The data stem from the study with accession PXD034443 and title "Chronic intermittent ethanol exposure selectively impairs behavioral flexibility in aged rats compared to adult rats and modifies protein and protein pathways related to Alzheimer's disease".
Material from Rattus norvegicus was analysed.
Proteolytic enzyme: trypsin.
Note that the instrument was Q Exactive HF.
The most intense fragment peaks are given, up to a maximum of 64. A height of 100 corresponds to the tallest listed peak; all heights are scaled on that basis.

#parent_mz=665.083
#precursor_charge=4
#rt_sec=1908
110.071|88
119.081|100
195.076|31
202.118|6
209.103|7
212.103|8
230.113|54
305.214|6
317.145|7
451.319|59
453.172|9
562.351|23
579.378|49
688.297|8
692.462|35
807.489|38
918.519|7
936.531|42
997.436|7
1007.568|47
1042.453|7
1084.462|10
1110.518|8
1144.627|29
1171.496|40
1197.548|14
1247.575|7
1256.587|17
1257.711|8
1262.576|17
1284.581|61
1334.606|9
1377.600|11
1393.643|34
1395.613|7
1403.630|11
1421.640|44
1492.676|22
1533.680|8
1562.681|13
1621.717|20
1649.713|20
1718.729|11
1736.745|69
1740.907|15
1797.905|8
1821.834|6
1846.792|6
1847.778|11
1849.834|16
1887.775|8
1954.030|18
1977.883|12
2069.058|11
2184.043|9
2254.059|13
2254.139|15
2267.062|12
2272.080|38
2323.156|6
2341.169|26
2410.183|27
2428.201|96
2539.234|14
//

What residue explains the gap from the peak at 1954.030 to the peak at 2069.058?
Peak-to-peak difference 115.028; matches aspartate (D), residue mass 115.027.

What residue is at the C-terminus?
It is lysine (K).

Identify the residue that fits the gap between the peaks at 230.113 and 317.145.
Measured gap 87.032 versus residue mass 87.032: a match to serine (S).

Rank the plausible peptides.
TQSSGQDGRPQEELHAEDLQK(+304.21) [very high, 99%]

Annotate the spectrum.
110.071 → Imm-H
202.118 → a2
209.103 → int(HA)
212.103 → b2-H2O
230.113 → b2
305.214 → cleaved tag
317.145 → b3
451.319 → y1
453.172 → int(HAED)
562.351 → y2-NH3
579.378 → y2
692.462 → y3
807.489 → y4
918.519 → y5-H2O
936.531 → y5
997.436 → b10-NH3
1007.568 → y6
1144.627 → y7
1257.711 → y8
1740.907 → y12
1954.030 → y14
2069.058 → y15
2254.139 → y17
2323.156 → y18-H2O
2341.169 → y18
2410.183 → y19-H2O
2428.201 → y19
2539.234 → y20-NH3